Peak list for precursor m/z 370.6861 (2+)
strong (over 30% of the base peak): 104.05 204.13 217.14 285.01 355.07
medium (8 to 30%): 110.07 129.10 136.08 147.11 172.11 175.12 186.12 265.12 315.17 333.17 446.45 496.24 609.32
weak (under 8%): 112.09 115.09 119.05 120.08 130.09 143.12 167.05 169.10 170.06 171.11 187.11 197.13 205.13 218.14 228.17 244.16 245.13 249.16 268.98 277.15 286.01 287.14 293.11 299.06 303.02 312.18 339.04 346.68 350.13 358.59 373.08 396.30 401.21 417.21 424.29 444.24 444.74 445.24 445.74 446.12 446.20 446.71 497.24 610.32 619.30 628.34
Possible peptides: unknown
Observed mass: 739.358 Da

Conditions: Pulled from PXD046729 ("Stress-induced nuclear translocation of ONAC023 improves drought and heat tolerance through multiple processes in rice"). Sample origin: Oryza sativa. Seedlings crosslinked with EGS and formaldehyde, proteins extracted and immunoprecipitated with anti-FLAG magnetic beads, eluted, briefly run on SDS-PAGE, in-gel trypsin digestion; LC-MS/MS on Orbitrap Velos Pro. Sample details: strain: Zhonghua 11 (japonica); material: seedlings; extract: anti-FLAG immunoprecipitation, in-gel trypsin digest. Spectra were acquired on LTQ Orbitrap Velos. The fragment scans are low resolution (about ±0.5 m/z).